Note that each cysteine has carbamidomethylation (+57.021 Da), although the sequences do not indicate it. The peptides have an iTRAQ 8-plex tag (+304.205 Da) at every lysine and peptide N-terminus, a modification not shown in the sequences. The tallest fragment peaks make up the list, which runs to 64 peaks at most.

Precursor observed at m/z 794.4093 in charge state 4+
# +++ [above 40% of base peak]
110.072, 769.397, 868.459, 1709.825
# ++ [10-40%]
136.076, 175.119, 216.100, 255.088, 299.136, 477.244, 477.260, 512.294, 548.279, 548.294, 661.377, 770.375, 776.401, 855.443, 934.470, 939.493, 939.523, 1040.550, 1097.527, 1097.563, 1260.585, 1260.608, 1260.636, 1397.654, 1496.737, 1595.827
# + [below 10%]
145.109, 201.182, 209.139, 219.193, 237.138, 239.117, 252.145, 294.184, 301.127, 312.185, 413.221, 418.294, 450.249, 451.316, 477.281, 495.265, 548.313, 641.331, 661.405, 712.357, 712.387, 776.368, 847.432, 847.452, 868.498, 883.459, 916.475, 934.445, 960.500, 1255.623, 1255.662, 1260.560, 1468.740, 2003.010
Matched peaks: 175.119 y1 | 413.221 y3 | 512.294 y4 | 641.331 y5 | 712.387 y6 | 769.397 y7 | 868.459 y8 | 939.493 y9 | 1040.550 y10 | 1255.623 y12 | 477.260 b2 | 548.294 b3 | 661.377 b4 | 776.401 b5 | 847.452 b6 | 934.470 b7 | 1097.527 b8 | 1260.608 b9 | 1397.654 b10 | 1496.737 b11 | 1595.827 b12 | 1709.825 b13 | 960.500 b15^2 | 495.265 y4-NH3 | 916.475 b7-H2O | 2003.010 b16-H2O | 301.127 internal-YH | 110.072 immonium H | 136.076 immonium Y
Rank 1: GDALN(deam)ASYYHVVNPLTNTAVGAEVTHR
Certainty: 99%
Mods: deamidation on N5 | Calculated mass: 3173.6048 Da | Mass error: +1.0 ppm | Bonds covered: 22 of 26 | Observed mass: 3173.608 Da | Stretches of unproven order: G1-D2, P14-L15, T16-N17, T25-H26

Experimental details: The sample was prepared from Arachis hypogaea. Conditions of this sample: run type: fraction series; material: shell; extract: high-pH reversed-phase peptide fraction; itraq channels: mixed treatment conditions. Peptides were produced with trypsin as the protease. Recorded on TripleTOF 5600.